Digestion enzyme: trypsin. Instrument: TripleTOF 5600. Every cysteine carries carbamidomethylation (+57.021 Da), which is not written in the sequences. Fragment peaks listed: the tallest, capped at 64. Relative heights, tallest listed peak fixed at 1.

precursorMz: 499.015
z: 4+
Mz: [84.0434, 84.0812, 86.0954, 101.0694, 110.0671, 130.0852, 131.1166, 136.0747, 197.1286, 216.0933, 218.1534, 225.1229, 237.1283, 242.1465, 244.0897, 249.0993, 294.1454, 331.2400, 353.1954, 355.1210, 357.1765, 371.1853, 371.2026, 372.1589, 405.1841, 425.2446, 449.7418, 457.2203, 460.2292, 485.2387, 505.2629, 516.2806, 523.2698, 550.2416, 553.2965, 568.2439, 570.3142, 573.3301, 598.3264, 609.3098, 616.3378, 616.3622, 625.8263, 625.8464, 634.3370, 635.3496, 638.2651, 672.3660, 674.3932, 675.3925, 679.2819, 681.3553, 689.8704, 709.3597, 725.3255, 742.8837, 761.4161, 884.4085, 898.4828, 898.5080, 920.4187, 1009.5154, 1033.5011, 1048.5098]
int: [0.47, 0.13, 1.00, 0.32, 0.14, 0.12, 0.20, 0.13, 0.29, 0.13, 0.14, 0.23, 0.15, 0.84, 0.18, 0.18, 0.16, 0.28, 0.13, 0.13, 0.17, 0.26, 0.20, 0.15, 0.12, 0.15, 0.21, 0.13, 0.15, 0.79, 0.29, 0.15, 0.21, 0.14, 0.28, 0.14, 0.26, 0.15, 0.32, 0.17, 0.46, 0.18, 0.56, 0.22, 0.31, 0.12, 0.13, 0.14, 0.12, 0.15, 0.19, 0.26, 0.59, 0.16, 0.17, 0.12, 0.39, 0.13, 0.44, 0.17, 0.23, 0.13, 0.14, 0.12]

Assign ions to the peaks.
84.0434,E-H2O immonium
84.0812,K-NH3 immonium
86.0954,L/I immonium
130.0852,y1-NH3
218.1534,y2
225.1229,b2-NH3
242.1465,b2
331.2400,y3
357.1765,internal-ENL
371.1853,b3
449.7418,y8++
485.2387,b4
505.2629,y9-NH3++
570.3142,y10++
573.3301,y5
598.3264,b5
625.8263,y11-NH3++
634.3370,y11++
674.3932,y6
689.8704,y12-NH3++
709.3597,b6-NH3
761.4161,y7
898.4828,y8
1009.5154,y9-NH3

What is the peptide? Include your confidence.
LQENLQQLQHSTNQLAK (99%)

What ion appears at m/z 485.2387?
The annotation at m/z 485.2387 is b4, which stands for the first 4 residues (LQEN), charge 1+.

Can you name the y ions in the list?
y2, y3, y5, y6, y7, y8, y10 and y11.

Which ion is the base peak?
That's L/I immonium at m/z 86.0954, in other words the immonium ion of leucine or isoleucine.

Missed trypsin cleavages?
No, none.